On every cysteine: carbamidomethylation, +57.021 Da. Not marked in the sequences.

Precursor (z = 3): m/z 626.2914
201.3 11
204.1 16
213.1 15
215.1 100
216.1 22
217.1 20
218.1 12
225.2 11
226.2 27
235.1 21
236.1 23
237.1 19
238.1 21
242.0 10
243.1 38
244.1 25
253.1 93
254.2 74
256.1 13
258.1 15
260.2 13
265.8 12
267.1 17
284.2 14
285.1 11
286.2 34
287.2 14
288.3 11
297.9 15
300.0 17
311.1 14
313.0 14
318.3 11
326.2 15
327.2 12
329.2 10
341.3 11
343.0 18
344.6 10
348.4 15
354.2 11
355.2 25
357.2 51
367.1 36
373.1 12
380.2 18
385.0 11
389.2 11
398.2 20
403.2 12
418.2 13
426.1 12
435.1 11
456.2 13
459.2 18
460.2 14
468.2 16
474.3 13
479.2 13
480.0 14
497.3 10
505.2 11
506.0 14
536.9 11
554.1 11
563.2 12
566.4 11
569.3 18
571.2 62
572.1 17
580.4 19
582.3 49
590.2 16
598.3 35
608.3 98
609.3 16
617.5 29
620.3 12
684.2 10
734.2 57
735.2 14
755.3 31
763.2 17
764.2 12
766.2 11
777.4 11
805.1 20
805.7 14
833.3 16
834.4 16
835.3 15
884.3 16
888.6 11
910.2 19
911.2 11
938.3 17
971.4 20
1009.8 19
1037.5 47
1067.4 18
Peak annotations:
  571.2 b5
  734.2 b6
  367.1 y3
  286.2 b5(2+)
  755.3 y7
  971.4 y9
  569.3 y5
  343.0 b3
  884.3 y8
  204.1 y2
  468.2 y4
  735.2 b6+i
  456.2 b4
  403.2 b7(2+)
  536.9 y10(2+)
  684.2 y6
  497.3 b9(2+)
First choice: RADIDYATSEADTTYGK
Estimated probability: 0.99
Modified residues: none
Monoisotopic mass: 1875.8487 Da
Intensity explained: 19%
Bonds covered: 13 of 16
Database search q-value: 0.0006
Organism: Bacillus subtilis
Cleavage: one end was not made by the enzyme

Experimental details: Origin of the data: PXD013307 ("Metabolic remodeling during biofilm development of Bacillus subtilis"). Sample: Bacillus subtilis subsp. subtilis NCIB 3610 = ATCC 6051 = DSM 10. The protein sample was treated with trypsin for digestion. For these spectra the fragmentation method was HCD. MS2 resolution: low (0.5 m/z tolerance).